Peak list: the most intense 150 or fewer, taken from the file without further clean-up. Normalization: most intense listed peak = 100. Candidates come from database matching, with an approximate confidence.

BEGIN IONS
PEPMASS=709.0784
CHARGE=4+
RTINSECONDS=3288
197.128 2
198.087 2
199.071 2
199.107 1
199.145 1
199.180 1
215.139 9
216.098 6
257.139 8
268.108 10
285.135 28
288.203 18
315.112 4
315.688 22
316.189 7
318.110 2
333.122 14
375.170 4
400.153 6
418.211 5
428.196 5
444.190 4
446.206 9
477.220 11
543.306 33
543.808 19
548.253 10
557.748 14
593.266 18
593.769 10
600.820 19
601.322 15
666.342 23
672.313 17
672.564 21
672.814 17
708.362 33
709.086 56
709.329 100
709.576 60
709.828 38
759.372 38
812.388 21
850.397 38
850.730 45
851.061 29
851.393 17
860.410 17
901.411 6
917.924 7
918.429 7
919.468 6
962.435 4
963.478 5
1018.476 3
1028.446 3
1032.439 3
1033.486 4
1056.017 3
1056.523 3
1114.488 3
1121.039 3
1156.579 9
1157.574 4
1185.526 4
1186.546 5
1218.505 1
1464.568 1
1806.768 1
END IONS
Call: FHDKRDAEDAMDAMDGAVLDGRELR
Est. probability: 0.90
Modifications: none
Share of listed intensity explained: 51%
Cleavages seen: 11 of 24
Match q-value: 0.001
Protein match: Serine/arginine-rich splicing factor 2 (Srsf2, Q62093)
Location: 62-86
Protein's organism: Mus musculus
Order not fixed by the main ion series: D3-E8, D12-A13, G16-D20, G21-E23, L24-R25
Marked peaks: 850.730: y23+++ isotope | 759.372: y14++ | 850.397: y23+++ | 543.306: y10++ | 851.061: y23+++ 2nd isotope | 285.135: b2 | 666.342: y12++ | 315.688: y5++ | 672.564: y24++++ isotope | 600.820: y11++ | 543.808: y10++ isotope | 593.266: b10++ | 288.203: y2 | 672.814: y24++++ 2nd isotope | 851.393: y23+++ 3rd isotope | 860.410: y16++ | 672.313: y24++++ | 601.322: y11++ isotope | 557.748: b9++ | 593.769: b10++ isotope | 257.139: a2 | 918.429: y17++ isotope | 917.924: y17++ | 316.189: y5++ isotope | 1185.526: b10 | 1114.488: b9 | 318.110: int. DAM

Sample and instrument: Species: Mus musculus. Experimental condition: material: nuclear extract; extract: GFP-trap immunoprecipitate. Proteolysis was carried out with trypsin. Instrument and fragmentation method: Q Exactive HF-X, HCD.